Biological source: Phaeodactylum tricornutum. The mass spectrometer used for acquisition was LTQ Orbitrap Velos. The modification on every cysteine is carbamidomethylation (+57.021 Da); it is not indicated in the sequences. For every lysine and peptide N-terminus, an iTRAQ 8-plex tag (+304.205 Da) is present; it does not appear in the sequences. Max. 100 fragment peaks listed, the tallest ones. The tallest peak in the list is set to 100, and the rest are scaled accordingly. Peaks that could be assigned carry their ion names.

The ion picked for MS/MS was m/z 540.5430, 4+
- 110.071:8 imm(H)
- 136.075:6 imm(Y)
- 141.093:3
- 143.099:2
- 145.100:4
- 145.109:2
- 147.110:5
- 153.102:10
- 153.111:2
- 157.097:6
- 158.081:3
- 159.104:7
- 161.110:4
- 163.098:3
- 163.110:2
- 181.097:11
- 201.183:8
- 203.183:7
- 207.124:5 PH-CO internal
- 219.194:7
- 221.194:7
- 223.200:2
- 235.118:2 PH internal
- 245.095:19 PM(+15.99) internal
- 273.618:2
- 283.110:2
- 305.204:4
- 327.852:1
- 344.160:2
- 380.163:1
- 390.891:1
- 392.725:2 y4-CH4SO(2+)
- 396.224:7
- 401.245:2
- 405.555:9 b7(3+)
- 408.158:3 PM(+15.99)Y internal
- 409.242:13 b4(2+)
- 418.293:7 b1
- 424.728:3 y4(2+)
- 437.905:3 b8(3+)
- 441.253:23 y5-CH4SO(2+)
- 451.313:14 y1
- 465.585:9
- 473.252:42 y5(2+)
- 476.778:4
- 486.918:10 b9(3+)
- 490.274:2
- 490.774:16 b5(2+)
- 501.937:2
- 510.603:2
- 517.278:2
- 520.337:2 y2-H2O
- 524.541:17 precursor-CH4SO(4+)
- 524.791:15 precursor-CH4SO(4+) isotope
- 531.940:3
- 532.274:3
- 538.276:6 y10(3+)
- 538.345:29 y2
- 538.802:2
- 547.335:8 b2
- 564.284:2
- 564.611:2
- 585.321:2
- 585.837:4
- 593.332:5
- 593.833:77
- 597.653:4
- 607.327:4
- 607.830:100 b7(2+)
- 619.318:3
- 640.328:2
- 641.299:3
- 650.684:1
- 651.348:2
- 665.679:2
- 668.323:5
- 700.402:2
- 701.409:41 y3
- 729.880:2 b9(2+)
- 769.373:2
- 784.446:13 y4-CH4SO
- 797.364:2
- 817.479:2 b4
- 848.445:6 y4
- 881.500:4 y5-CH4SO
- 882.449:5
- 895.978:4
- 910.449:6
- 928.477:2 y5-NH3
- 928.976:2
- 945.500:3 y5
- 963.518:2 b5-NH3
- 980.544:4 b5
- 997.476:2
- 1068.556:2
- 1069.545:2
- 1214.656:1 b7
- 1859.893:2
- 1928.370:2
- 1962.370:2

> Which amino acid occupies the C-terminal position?
Lysine, K.

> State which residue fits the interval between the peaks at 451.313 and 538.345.
Gap of 87.032 observed, consistent with residue mass 87.032 for serine (S).

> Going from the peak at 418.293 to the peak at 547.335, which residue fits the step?
For a gap of 129.042, the match is glutamate (E), with residue mass 129.043.

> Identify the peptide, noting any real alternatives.
IENRYPHPM(+15.99)YSK
Assignment confidence: high, 98%